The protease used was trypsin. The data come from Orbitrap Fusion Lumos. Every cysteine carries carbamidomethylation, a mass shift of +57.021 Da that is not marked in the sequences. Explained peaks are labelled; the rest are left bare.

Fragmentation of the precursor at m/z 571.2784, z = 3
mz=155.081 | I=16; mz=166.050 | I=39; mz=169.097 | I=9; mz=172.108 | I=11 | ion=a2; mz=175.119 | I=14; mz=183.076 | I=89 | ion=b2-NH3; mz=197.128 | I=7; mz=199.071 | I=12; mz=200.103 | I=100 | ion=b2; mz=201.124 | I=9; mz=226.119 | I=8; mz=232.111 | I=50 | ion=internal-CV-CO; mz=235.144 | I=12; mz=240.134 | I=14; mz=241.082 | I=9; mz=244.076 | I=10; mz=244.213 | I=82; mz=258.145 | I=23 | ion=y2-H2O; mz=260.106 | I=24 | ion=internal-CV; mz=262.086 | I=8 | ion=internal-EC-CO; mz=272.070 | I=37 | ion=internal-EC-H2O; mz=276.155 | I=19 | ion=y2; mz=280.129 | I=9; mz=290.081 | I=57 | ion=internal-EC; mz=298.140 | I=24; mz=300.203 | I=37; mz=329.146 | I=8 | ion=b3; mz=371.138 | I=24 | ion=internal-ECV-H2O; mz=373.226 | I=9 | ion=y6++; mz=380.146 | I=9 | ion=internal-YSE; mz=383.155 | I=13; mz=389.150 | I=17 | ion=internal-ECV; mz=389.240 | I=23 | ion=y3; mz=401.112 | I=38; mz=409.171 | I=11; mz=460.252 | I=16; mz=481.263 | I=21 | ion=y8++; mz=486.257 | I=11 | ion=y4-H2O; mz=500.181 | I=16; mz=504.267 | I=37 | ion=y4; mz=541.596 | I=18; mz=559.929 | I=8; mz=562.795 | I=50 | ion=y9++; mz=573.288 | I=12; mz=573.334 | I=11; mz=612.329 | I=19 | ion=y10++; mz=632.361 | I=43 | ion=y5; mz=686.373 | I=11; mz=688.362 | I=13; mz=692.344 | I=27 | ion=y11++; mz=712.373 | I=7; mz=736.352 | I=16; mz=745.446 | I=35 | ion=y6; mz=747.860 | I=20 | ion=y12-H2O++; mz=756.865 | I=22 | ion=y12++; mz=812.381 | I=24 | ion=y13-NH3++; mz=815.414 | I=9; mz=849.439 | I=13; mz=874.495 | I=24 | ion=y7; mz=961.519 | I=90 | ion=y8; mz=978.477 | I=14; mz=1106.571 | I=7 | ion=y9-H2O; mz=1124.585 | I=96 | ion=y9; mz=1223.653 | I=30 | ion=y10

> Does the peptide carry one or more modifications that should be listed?
No modification to report.

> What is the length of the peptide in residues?
Peptide length = 14 residues.

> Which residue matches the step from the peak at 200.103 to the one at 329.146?
Observed 129.043, residue mass 129.043, matched to glutamate (E).

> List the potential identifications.
1) AQECVYSEIKDIEK (prob. 0.99)

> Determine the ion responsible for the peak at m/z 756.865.
The peak at m/z 756.865 comes from y12++, that is, the last 12 residues (ECVYSEIKDIEK), charge 2+.

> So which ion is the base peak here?
m/z 200.103 is due to b2, that is, the first 2 residues (AQ), charge 1+.